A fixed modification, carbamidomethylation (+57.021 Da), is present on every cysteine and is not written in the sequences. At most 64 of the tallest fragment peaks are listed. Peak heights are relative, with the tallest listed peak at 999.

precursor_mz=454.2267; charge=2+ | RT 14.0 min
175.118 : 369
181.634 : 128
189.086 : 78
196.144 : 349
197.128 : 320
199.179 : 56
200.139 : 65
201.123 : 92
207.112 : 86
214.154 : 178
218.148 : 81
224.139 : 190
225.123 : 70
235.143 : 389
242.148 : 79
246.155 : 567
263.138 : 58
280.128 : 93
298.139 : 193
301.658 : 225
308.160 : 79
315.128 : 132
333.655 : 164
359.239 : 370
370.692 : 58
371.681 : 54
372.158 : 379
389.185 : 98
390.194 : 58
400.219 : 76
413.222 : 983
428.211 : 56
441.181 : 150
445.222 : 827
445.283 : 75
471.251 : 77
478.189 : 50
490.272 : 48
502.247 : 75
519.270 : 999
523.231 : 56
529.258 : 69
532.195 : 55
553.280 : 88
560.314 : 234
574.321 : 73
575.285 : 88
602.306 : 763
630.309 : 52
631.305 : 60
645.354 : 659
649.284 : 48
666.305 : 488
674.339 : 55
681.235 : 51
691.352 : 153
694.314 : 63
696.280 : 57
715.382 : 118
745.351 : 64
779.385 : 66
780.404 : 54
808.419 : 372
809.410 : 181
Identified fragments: 175.118 (y1), 246.155 (y2), 359.239 (y3), 519.270 (y4), 666.305 (y5), 333.655 (y5^2+), 779.385 (y6), 390.194 (y6^2+), 242.148 (b2), 389.185 (b3), 502.247 (y4-NH3), 602.306 (y5-CH4SO), 649.284 (y5-NH3), 301.658 (y5-CH4SO^2+), 224.139 (b2-H2O), 225.123 (b2-NH3), 372.158 (b3-NH3), 532.195 (b4-NH3), 214.154 (a2), 445.222 (p-H2O^2+)
Best hit: QLM[Oxidation]CLAR (0.99)
Mods: oxidation on M3
Elemental formula: C36H66N12O11S2
Theoretical neutral mass: 906.4415 Da
Error: -3.0 ppm
Explained intensity: 49%
Bonds covered: 6 of 6
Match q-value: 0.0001
Protein match: ATP-dependent bile acid permease (YBT1, P32386)
Protein's organism: Saccharomyces cerevisiae

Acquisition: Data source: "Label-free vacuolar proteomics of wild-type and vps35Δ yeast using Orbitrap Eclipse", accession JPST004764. The sample under study is from Saccharomyces cerevisiae. Experimental condition: strain: BY4741; material: isolated vacuoles; genotype: vps35 deletion; time: stationary phase. Digestion: trypsin. The instrument in this experiment was Orbitrap Eclipse; ions were fragmented by HCD.